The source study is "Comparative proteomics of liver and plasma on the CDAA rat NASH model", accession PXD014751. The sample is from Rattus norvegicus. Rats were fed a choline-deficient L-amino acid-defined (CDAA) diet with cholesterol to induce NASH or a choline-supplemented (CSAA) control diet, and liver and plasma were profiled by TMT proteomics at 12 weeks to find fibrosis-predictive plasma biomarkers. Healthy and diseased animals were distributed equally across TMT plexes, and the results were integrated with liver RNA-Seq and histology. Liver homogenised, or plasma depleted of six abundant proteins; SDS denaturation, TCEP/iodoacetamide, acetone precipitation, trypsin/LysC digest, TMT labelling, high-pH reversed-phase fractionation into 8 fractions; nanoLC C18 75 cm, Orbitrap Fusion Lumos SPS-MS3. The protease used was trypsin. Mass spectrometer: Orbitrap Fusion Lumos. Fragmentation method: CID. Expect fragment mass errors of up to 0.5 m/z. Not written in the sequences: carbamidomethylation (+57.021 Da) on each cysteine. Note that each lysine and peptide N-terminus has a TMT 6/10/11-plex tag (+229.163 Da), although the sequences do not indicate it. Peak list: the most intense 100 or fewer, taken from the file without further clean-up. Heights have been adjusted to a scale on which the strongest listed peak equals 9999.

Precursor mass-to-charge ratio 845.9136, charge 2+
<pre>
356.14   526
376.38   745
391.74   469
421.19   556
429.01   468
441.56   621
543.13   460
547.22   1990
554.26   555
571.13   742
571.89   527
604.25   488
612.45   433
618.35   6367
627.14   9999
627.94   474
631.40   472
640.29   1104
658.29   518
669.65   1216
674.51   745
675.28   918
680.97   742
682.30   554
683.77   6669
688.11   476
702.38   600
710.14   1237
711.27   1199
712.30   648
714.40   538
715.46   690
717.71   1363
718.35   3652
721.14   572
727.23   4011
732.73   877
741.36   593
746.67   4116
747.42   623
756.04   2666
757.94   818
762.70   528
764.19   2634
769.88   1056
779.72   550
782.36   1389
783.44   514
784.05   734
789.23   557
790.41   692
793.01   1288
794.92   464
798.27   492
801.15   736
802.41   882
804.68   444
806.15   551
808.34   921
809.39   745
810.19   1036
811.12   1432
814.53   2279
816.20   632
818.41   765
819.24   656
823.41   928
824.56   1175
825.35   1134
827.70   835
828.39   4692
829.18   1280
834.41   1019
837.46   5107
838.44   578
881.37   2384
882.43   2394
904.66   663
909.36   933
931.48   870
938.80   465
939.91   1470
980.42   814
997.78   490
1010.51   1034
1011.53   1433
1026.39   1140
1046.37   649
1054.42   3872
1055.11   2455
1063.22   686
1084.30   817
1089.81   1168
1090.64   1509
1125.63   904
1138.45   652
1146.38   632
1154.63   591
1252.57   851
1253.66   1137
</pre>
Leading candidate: ADHSAAVENQLSGY 99%
Modified residues: only the fixed ones | Chemical formula: C69[13C]4H112N19[15N]O26 | Matched intensity: 20% | Protein: FERM, ARHGEF and pleckstrin domain-containing protein 2 (Farp2, D3ZFK8) | Location: 918-931 | Species: Rattus norvegicus | Specificity: one end was not made by the enzyme | Residues whose order the peaks leave open: A1-H3, N9-Q10, L11-S12, G13-Y14
Ions assigned:
810.19 y7
909.36 y8
980.42 y9
1138.45 y11
640.29 b4
782.36 b6
881.37 b7
1010.51 b8
1252.57 b10
627.14 b10++
727.23 b12++
421.19 y4-H2O
612.45 a4
783.44 b6 isotope